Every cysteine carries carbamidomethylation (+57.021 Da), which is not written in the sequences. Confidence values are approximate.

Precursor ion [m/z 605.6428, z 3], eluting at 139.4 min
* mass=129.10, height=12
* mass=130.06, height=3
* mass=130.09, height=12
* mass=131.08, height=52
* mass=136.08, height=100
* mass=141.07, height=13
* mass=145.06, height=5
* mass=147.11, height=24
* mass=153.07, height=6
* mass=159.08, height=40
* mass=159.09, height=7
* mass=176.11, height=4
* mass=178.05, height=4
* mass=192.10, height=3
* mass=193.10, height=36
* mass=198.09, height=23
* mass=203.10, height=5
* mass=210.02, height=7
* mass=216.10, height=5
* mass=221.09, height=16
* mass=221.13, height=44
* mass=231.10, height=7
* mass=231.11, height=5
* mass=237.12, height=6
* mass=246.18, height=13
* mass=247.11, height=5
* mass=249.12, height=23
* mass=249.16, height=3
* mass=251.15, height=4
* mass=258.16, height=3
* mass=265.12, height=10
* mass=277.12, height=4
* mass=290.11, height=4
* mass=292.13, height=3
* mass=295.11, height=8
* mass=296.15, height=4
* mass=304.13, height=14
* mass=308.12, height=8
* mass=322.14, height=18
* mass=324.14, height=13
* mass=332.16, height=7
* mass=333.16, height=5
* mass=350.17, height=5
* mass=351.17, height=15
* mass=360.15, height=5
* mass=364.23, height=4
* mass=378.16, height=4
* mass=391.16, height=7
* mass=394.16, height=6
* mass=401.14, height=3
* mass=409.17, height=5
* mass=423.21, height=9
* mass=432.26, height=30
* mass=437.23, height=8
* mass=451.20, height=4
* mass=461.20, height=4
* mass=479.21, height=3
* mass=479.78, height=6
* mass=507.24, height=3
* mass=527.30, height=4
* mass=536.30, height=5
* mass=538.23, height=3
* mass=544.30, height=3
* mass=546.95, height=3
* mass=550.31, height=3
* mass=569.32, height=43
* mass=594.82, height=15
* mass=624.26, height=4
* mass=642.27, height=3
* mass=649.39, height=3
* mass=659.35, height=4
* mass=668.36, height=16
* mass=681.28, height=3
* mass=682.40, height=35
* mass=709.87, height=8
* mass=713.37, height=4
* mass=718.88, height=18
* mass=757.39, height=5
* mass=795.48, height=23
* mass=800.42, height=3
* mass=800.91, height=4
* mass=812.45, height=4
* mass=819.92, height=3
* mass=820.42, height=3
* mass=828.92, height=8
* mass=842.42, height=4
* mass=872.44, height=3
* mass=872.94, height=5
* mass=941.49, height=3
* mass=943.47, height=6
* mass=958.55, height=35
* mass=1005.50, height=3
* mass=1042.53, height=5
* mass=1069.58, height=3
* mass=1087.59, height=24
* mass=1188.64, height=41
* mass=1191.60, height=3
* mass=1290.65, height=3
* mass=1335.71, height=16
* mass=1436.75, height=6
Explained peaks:
| m/z | ion |
|---|---|
| 147.11 | y1 +K |
| 246.18 | y2 +V |
| 432.26 | y3 +W |
| 569.32 | y4 +H |
| 682.40 | y5 +I |
| 795.48 | y6 +I |
| 958.55 | y7 +Y |
| 479.78 | y7^2 |
| 1087.59 | y8 +E |
| 544.30 | y8^2 |
| 1188.64 | y9 +T |
| 594.82 | y9^2 |
| 1335.71 | y10 +F |
| 668.36 | y10^2 |
| 1436.75 | y11 +T |
| 718.88 | y11^2 |
| 800.42 | y12^2 +Y |
| 828.92 | y13^2 +G |
| 872.44 | y14^2 +S |
| 159.08 | b2 +AS |
| 216.10 | b3 +G |
| 129.10 | y1-H2O |
| 130.09 | y1-NH3 |
| 1069.58 | y8-H2O |
| 659.35 | y10-H2O^2 |
| 709.87 | y11-H2O^2 |
| 819.92 | y13-H2O^2 |
| 141.07 | b2-H2O |
| 198.09 | b3-H2O |
| 131.08 | a2 |
| 145.06 | internal SG |
| 193.10 | internal GY-CO |
| 203.10 | internal TE-CO |
| 221.09 | internal GY |
| 221.13 | internal TF-CO |
| 231.10 | internal TE |
| 231.11 | internal TF-H2O |
| 237.12 | internal YT-CO |
| 247.11 | internal YT-H2O |
| 249.12 | internal TF |
| 251.15 | internal IH |
| 265.12 | internal YT |
| 290.11 | internal SGY-H2O |
| 296.15 | internal HW-CO |
| 304.13 | internal GYT-H2O |
| 308.12 | internal SGY |
| 322.14 | internal GYT |
| 324.14 | internal HW |
| 332.16 | internal TFT-H2O |
| 350.17 | internal TFT |
| 360.15 | internal FTE-H2O |
| 364.23 | internal IIH |
| 378.16 | internal FTE |
| 394.16 | internal TEY |
| 409.17 | internal SGYT |
| 437.23 | internal IHW |
| 507.24 | internal TEYI |
| 527.30 | internal YIIH |
| 536.30 | internal IHWV |
| 550.31 | internal IIHW |
| 136.08 | immonium Y |
| 159.09 | immonium W |
| 800.91 | y12^2 isotope |
| 820.42 | y13-H2O^2 isotope |
| 872.94 | y14^2 isotope |
Best hit: ASGYTFTEYIIHWVK (99%)
Mods: none | Molecular formula: C88H123N19O23 | Error: +1.5 ppm | Explained intensity: 86% | Stretches of unproven order: none

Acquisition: Species listed for the study: Homo sapiens and Mus musculus. Proteolytic enzyme: trypsin. Instrument for these spectra: Q Exactive.